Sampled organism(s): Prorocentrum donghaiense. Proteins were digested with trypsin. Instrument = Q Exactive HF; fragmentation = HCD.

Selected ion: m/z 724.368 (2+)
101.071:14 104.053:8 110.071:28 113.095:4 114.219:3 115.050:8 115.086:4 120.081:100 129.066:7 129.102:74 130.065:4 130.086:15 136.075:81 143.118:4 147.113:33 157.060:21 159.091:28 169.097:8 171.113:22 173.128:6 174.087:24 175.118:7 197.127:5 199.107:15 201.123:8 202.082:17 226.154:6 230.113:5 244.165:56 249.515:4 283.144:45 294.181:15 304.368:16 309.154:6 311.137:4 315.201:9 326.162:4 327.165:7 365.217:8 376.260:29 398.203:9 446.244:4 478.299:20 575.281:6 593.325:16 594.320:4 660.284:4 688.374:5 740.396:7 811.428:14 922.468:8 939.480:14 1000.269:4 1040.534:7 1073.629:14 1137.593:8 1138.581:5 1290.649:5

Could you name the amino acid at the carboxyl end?
It is lysine (K).

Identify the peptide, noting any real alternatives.
#1 YFPTQAFN(deam)LAFK (prob. 99%)

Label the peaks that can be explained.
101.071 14 imm(Q)
104.053 8 ?
110.071 28 ?
113.095 4 ?
114.219 3 ?
115.050 8 ?
115.086 4 ?
120.081 100 imm(F)
129.066 7 ?
129.102 74 y1-H2O
130.065 4 ?
130.086 15 y1-NH3
136.075 81 imm(Y)
143.118 4 ?
147.113 33 y1
157.060 21 ?
159.091 28 ?
169.097 8 ?
171.113 22 internal PT-CO
173.128 6 ?
174.087 24 ?
175.118 7 ?
197.127 5 ?
199.107 15 internal PT
201.123 8 ?
202.082 17 ?
226.154 6 ?
230.113 5 internal TQ
244.165 56 ?
249.515 4 ?
283.144 45 a2
294.181 15 y2
304.368 16 ?
309.154 6 internal PTQ-H2O
311.137 4 b2
315.201 9 ?
326.162 4 ?
327.165 7 internal PTQ
365.217 8 y3
376.260 29 ?
398.203 9 internal PTQA
446.244 4 ?
478.299 20 y4
575.281 6 ?
593.325 16 y5
594.320 4 ?
660.284 4 ?
688.374 5 ?
740.396 7 y6
811.428 14 y7
922.468 8 y8-NH3
939.480 14 y8
1000.269 4 ?
1040.534 7 y9
1073.629 14 ?
1137.593 8 y10
1138.581 5 ?
1290.649 5 ?

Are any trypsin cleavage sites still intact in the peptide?
Missed cleavages: none.